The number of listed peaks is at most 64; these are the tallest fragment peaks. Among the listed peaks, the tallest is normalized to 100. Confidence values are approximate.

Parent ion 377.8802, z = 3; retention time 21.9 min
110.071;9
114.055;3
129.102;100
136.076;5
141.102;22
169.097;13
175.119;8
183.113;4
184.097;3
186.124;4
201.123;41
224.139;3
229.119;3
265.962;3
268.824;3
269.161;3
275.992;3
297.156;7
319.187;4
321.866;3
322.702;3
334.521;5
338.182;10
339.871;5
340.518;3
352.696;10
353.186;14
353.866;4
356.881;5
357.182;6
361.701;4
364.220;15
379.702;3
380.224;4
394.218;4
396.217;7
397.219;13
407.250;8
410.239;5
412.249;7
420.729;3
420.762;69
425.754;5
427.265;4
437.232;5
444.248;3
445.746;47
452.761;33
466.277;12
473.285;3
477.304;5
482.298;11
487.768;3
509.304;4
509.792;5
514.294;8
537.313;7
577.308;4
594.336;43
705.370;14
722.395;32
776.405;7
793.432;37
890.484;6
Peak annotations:
175.119	y1+ +R
338.182	y2+ +Y
466.277	y3+ +K
537.313	y4+ +A
269.161	y4++
594.336	y5+ +G
722.395	y6+ +Q
361.701	y6++
793.432	y7+ +A
397.219	y7++
890.484	y8+ +P
445.746	y8++
509.792	y9++ +K
114.055	b1+ +[Acetyl]-A
410.239	b4+ +KPA
705.370	y6-NH3+
353.186	y6-NH3++
776.405	y7-NH3+
437.232	y8-NH3++
224.139	b2-H2O+
577.308	b6-H2O+
297.156	int PAQ
136.076	immonium Y
Leading candidate: [Acetyl]-AKPAQGAKYR
Certainty: almost certain
PTMs: acetylation on the N-terminus | Molecular formula: C50H82N16O14 | Theoretical neutral mass: 1130.6196 Da | Mass error: -0.8 ppm | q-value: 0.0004 | Source protein: Annexin A6 (ANXA6, P08133) | Species: Homo sapiens

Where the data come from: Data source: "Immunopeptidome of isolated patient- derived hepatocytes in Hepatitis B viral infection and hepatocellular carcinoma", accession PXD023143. The biological source of the sample is Homo sapiens. Recorded for this sample: extract: HLA-I bound peptides (immunoprecipitation). A protease was not used on the sample before the peptides were measured. Mass spectrometer: Orbitrap Fusion Lumos. Fragmentation method: HCD.